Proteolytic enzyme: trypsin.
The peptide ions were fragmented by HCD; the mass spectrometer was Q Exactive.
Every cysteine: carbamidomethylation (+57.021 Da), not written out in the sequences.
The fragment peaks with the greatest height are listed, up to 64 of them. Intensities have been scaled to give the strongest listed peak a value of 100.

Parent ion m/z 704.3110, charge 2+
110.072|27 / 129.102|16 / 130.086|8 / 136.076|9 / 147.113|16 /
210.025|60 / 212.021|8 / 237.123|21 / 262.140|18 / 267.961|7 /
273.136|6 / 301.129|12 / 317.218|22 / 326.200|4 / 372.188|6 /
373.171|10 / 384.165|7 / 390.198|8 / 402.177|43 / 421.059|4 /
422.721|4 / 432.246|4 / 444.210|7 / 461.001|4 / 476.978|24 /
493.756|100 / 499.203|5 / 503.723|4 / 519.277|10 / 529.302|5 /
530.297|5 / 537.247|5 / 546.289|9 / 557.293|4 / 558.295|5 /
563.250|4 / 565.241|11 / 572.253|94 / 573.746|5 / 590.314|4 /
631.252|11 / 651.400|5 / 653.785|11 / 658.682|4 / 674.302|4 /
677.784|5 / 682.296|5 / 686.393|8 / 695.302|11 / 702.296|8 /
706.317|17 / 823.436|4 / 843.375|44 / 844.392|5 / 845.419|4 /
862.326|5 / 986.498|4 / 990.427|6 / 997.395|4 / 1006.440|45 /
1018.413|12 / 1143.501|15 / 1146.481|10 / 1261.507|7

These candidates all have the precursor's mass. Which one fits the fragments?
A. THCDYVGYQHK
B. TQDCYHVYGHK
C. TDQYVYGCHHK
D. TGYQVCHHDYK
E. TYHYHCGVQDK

E fits best. Matches (b and y ions) = 4 for A, 4 for B, 4 for C, 4 for D and 20 for E.

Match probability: 0.99
Fragment matches:
  110.072 H immonium
  129.102 y1-H2O
  130.086 y1-NH3
  136.076 Y immonium
  147.113 y1
  237.123 a2
  262.140 y2
  273.136 internal-YH-CO
  301.129 internal-YH
  372.188 y3-H2O
  373.171 y3-NH3
  384.165 b3-H2O
  390.198 y3
  402.177 b3
  503.723 y8²⁺
  537.247 a4
  546.289 y5
  563.250 y9-H2O²⁺
  565.241 b4
  572.253 y9²⁺
  573.746 b9²⁺
  631.252 b10²⁺
  653.785 y10²⁺
  674.302 a5
  695.302 precursor-H2O²⁺
  702.296 b5
  706.317 y6
  843.375 y7
  862.326 b6
  990.427 a8
  1006.440 y8
  1018.413 b8
  1143.501 y9
  1146.481 b9
  1261.507 b10